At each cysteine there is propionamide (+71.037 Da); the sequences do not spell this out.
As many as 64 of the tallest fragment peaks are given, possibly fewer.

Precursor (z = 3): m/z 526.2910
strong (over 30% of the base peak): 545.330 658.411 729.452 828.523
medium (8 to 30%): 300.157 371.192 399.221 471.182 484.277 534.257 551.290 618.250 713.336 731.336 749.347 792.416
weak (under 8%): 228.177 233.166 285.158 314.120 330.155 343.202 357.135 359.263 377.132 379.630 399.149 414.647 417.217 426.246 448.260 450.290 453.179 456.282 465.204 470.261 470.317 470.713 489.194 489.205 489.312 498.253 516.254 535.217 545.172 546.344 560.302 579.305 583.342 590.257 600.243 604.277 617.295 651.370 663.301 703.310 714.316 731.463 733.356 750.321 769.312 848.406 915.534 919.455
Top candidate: FISADQSVALGELVK [99%]
PTMs: none
Chemical formula: C71H117N17O23
Monoisotopic mass: 1575.8508 Da
Precursor error: +0.2 ppm
Matched intensity: 57%
Source protein: Heat shock 70 kDa protein 12A (HSPA12A, O43301)
Residues: 571-585
Organism: Homo sapiens
Observed mass: 1575.851 Da
Fragment assignments:
  729.452 y7
  658.411 y6
  545.330 y5
  828.523 y8
  300.157 internal LGE
  731.336 b7-H2O
  371.192 internal ALGE
  749.347 b7
  534.257 b5
  399.221 internal GELV
  233.166 a2
  919.455 b9
  359.263 y3
  516.254 b5-H2O
  848.406 b8
  915.534 y9

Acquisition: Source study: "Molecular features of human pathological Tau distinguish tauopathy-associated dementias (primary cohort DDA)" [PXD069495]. Source organism: Homo sapiens. Peptides were produced with trypsin as the protease. Recorded on timsTOF Pro.